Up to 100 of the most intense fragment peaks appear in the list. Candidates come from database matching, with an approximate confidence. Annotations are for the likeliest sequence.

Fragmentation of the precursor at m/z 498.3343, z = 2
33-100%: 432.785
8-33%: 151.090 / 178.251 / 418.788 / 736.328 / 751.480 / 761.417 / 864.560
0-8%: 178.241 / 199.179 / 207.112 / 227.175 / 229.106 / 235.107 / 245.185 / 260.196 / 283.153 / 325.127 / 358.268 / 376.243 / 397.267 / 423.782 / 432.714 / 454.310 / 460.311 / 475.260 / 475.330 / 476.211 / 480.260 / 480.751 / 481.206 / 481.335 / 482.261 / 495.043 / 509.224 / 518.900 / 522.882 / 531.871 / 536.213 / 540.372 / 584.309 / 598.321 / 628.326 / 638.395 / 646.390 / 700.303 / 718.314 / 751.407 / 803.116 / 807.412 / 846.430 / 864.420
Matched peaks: 245.185 is y2 | 358.268 is y3 | 227.175 is b2 | 454.310 is b4 | 638.395 is b6 | 751.480 is b7 | 376.243 is b7^2 | 864.560 is b8 | 432.785 is b8^2 | 423.782 is b8-H2O^2 | 199.179 is a2
Best hit: LLARPSLLL
Certainty: 0.55
Other possibilities: ALRLPSLLL (0.40)
More than one sequence is compatible with the scan.
Measured neutral mass: 994.654 Da

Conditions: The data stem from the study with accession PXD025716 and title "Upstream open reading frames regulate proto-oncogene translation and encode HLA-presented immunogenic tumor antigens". Sample source (organism): Homo sapiens. Experimental condition: material: CD34-enriched hematopoietic progenitor cells from mobilized blood; clinical group: benign (no hematological malignancy); extract: HLA class I peptides (W6/32 immunoaffinity); method: nano-LC-MS/MS, Orbitrap Fusion Lumos, CID, positive. The peptides under study were measured in the absence of a protease digestion step. Frag. method: CID.